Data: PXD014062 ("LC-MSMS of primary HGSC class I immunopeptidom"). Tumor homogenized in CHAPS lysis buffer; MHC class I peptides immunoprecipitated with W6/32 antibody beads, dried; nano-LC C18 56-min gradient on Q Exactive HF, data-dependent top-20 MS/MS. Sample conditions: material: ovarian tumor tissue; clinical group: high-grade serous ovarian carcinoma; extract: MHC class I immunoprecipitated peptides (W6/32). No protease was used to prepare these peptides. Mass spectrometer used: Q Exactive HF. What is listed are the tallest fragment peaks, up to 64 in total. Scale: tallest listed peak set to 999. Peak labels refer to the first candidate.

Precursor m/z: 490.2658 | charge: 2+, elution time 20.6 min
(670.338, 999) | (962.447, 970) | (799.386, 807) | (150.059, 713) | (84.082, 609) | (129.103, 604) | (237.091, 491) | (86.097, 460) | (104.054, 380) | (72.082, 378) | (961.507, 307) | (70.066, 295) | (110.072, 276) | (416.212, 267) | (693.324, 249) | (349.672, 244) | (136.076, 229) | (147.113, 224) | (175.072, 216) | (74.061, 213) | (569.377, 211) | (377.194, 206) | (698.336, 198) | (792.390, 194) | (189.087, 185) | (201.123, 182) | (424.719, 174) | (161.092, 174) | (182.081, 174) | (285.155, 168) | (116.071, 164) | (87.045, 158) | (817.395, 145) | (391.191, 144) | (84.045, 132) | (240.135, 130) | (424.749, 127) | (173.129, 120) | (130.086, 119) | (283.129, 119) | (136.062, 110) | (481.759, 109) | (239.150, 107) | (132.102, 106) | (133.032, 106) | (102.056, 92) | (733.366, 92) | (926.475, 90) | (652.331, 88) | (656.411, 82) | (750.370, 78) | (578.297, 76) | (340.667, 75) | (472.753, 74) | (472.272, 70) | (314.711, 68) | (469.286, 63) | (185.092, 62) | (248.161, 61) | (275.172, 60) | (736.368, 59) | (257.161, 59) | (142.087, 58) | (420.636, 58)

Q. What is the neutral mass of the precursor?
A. 978.517 Da, the result of (m/z minus 1.00728) times 2.

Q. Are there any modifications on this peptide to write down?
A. No modifications to list.

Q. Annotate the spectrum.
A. y1+ at 150.059 | y2+ at 237.091 | b2+ at 257.161 | b5+ at 569.377 | b6+ at 656.411 | b2-H2O+ at 239.150 | b2-NH3+ at 240.135 | immonium Q-NH3 at 84.045 | immonium K-NH3 at 84.082 | immonium L/I at 86.097 | immonium M at 104.054

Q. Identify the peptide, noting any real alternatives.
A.
- KQKAISSSM: 99%

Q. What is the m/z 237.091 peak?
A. The peak at m/z 237.091 belongs to y2+, i.e. the last 2 residues (SM), charge 1+.